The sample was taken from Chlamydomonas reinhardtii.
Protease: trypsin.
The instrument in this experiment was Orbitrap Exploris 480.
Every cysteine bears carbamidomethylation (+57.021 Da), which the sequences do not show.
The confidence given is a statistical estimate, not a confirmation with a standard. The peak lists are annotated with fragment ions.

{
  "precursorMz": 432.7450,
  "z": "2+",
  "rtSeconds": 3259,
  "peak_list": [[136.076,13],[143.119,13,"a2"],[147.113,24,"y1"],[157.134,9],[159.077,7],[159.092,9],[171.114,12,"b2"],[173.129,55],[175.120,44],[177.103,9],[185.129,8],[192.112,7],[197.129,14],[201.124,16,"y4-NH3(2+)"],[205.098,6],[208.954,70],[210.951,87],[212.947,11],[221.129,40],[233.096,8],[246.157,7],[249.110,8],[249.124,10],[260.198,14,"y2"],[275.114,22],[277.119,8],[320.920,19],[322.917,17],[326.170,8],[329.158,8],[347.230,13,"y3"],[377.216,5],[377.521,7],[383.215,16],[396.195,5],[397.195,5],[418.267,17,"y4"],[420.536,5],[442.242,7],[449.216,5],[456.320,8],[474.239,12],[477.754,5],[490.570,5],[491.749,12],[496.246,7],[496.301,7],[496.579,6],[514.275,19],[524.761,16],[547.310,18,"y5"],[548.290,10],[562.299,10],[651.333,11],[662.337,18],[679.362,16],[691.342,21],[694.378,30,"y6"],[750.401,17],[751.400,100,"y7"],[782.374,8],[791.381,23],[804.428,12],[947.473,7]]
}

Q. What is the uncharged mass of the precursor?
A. First m/z − 1.00728, then × 2: 863.475 Da.

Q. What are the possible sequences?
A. LGFEASLK (0.99)